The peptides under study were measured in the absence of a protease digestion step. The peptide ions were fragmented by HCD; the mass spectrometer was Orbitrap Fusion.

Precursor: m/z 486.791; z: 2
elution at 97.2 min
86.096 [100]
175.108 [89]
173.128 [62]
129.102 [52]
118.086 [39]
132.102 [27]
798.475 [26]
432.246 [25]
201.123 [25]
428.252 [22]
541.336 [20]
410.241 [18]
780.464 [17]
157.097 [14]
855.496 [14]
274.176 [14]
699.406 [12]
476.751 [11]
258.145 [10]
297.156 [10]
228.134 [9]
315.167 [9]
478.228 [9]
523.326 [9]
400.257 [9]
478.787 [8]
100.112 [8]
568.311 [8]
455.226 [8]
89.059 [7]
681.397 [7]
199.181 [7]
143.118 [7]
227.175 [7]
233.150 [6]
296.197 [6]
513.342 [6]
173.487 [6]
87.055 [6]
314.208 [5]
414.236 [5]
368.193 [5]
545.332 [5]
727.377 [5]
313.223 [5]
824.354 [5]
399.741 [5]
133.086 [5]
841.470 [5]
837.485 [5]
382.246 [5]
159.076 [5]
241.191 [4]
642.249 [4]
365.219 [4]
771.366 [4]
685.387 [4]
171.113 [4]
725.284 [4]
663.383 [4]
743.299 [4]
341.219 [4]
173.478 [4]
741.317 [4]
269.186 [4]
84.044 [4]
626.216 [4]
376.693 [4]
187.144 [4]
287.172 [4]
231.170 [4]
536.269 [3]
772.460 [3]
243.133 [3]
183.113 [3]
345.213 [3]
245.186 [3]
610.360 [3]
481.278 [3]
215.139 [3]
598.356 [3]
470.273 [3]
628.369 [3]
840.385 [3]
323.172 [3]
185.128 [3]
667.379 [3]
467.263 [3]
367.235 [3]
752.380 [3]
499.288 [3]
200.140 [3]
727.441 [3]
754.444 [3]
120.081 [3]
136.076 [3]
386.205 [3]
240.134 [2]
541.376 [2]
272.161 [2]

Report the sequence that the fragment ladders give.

At charge 2+, a precursor m/z of 486.791 gives a neutral mass of 971.567 Da.

y series (read from the C-terminus; start 19.018, water plus a proton):
y1 118.086: +99.068 = V
y2 175.108: +57.022 = G
y3 274.176: +99.068 = V
y4 345.213: +71.037 = A
y5 432.246: +87.033 = S
y6 545.332: +113.086 = L/I
y? 772.460: +227.128 = tentatively A + R, or L/I + N, or Q + V, order unknown
From the last y ion to the whole peptide (MH+): 200.11 = tentatively L/I + S, or T + V, order unknown

From a start of one proton (1.007), the b ions read from the N-terminal end:
b2 201.123: +200.116 = tentatively L/I + S, or T + V, order unknown
b3 258.145: +57.022 = G
b4 315.167: +57.022 = G
b5 428.252: +113.085 = L/I
b6 541.336: +113.084 = L/I
b7 628.369: +87.033 = S
b8 699.406: +71.037 = A
b9 798.475: +99.069 = V
b10 855.496: +57.021 = G
Last b ion to MH+ minus water: 99.07 = V

Sequence with mass gaps: <gap 200.116>GGLLSAVGV. Read L as L or I.

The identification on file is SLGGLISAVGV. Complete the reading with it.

- SL: calculated 200.116, observed 200.116
Peptide mass: 971.565 Da (calculated).

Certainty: very strong, 99%
Annotated peaks: [(118.086, "y1"), (175.108, "y2"), (274.176, "y3"), (345.213, "y4"), (432.246, "y5"), (545.332, "y6"), (772.460, "y9"), (201.123, "b2"), (258.145, "b3"), (315.167, "b4"), (428.252, "b5"), (541.336, "b6"), (628.369, "b7"), (699.406, "b8"), (798.475, "b9"), (855.496, "b10"), (157.097, "y2-H2O"), (414.236, "y5-H2O"), (754.444, "y9-H2O"), (183.113, "b2-H2O"), (240.134, "b3-H2O"), (297.156, "b4-H2O"), (410.241, "b5-H2O"), (523.326, "b6-H2O"), (610.360, "b7-H2O"), (681.397, "b8-H2O"), (780.464, "b9-H2O"), (837.485, "b10-H2O"), (173.128, "a2"), (287.172, "a4"), (400.257, "a5"), (513.342, "a6"), (143.118, "int LG-CO"), (159.076, "int SA"), (171.113, "int LG"), (199.181, "int LI-CO"), (227.175, "int LI"), (228.134, "int LGG"), (272.161, "int ISA"), (296.197, "int LIS-H2O"), (314.208, "int LIS"), (341.219, "int LGGL"), (86.096, "immonium L/I")]